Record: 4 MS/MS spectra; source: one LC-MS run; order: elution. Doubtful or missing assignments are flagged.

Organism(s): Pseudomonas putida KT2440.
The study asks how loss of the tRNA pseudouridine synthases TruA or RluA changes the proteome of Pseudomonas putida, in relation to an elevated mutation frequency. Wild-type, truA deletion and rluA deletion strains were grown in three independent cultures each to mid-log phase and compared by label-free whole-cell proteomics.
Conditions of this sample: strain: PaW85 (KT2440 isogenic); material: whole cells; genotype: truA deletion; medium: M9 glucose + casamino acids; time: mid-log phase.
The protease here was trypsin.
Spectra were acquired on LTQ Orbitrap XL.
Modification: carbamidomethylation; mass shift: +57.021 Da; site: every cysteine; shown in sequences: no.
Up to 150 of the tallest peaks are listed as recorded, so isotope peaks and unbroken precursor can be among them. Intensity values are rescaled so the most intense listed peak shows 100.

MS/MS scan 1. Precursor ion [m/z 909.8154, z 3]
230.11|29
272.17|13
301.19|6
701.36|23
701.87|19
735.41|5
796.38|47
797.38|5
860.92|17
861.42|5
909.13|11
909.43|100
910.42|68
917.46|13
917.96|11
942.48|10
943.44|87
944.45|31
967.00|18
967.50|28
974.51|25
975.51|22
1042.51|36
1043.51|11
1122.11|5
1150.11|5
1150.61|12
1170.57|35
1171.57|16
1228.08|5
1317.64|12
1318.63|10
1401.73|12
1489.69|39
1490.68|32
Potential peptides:
1. LEGQGPLVVLGFDPAQSAQYQRPGAK at M+1 - 0.60
Precursor neutral mass: 2726.424 Da (M+1 peak)
Peak identities:
ion	m/z
y13	1401.73
y13++	701.36
y16++	860.92
y17++	917.46
y18++	967.00
y22++	1150.11
y16++ iso1	861.42
y17++ iso1	917.96
y18++ iso1	967.50
y22++ iso1	1150.61

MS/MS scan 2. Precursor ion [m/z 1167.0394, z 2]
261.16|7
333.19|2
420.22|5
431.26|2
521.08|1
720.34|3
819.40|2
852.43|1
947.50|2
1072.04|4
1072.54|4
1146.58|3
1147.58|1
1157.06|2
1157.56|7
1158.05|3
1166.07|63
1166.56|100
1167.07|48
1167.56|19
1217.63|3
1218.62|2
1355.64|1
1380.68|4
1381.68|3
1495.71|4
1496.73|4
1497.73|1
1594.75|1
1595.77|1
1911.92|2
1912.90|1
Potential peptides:
1. FTTEEEVDYAAQKVCEAVNK at M+2 - 0.90
Share of listed intensity explained: 15%
Precursor neutral mass: 2332.064 Da (M+2 peak)
Peak identities:
ion	m/z
y2	261.16
y4	431.26
y6	720.34
y7	819.40
y8	947.50
y10	1146.58
y11	1217.63
y12	1380.68
y13	1495.71
b14-NH3	1594.75
p-H2O++	1157.06
y10 iso1	1147.58
p-H2O++ iso1	1157.56
p-H2O++ iso2	1158.05
y12 iso1	1381.68
b14-NH3 iso1	1595.77

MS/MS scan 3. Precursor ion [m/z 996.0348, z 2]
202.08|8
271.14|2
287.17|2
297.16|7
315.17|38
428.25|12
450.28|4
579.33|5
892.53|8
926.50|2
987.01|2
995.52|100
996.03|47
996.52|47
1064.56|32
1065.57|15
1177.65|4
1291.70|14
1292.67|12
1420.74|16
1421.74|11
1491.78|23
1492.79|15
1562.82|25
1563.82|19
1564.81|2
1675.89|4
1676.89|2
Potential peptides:
1. NSLLAAENIGDTIVEFRK at M+1 - 0.99
Share of listed intensity explained: 56%
Precursor neutral mass: 1990.055 Da (M+1 peak)
Peak identities:
ion	m/z
y3	450.28
y4	579.33
y7	892.53
y9	1064.56
y10	1177.65
y11	1291.70
y12	1420.74
y13	1491.78
y14	1562.82
y15	1675.89
b2	202.08
b3	315.17
b4	428.25
b9	926.50
b3-H2O	297.16
a3	287.17
p-NH3++	987.01
y9 iso1	1065.57
y12 iso1	1421.74
y13 iso1	1492.79
y14 iso1	1563.82
y14 iso2	1564.81
y15 iso1	1676.89

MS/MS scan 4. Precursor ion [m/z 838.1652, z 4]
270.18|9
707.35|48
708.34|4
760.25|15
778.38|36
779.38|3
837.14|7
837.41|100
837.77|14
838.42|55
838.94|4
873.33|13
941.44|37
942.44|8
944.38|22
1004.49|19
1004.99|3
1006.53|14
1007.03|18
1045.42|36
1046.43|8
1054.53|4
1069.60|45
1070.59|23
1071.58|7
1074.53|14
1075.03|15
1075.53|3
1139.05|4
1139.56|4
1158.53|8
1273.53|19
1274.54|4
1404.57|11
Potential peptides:
1. IKTPESVDLSVTHELDDQWTLYAGSTWTR at M+1 - 0.60
Precursor neutral mass: 3348.632 Da (M+1 peak)
Peak identities:
ion	m/z
y6	707.35
y7	778.38
y8	941.44
y9	1054.53
b18++	1004.49
b20-H2O++	1139.05
y6 iso1	708.34
y8 iso1	942.44
b18++ iso1	1004.99